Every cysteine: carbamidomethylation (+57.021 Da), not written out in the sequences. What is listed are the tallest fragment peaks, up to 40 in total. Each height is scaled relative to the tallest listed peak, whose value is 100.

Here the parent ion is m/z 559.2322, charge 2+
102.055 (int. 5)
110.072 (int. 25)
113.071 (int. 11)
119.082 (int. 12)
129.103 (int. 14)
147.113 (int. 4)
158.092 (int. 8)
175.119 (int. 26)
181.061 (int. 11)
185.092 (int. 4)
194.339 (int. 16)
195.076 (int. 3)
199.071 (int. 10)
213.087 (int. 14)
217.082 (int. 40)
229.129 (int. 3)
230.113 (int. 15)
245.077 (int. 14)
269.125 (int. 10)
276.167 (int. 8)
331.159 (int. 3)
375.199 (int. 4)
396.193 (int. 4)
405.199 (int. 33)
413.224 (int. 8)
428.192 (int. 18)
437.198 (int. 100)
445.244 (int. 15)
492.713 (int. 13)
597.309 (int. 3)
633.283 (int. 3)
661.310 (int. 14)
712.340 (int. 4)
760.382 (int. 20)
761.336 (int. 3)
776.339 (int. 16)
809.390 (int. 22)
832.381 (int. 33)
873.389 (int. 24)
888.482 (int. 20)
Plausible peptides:
1. DEPDTM(ox)HTR - almost certain, 99%
Mods: oxidation on M6 | Monoisotopic mass: 1116.4506 Da | Intensity explained: 65% | Precursor neutral mass: 1116.450 Da
Fragment assignments:
102.055: E immonium
110.072: H immonium
158.092: y1-NH3
175.119: y1
185.092: int(PD-CO)
213.087: int(PD)
217.082: a2
245.077: b2
276.167: y2
331.159: y5++
405.199: y7-CH4SO++
413.224: y3
428.192: y7-H2O++
437.198: y7++
492.713: y8-H2O++
597.309: y5-CH4SO
661.310: y5
712.340: y6-CH4SO
776.339: y6
809.390: y7-CH4SO
873.389: y7

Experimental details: The specimen is from Homo sapiens. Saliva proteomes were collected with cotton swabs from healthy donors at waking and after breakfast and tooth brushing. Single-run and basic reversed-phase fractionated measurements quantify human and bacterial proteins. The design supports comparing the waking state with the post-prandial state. Sample details: material: saliva; clinical group: healthy; fraction: 7. Proteins were digested with trypsin. Tandem mass spectra were obtained by HCD.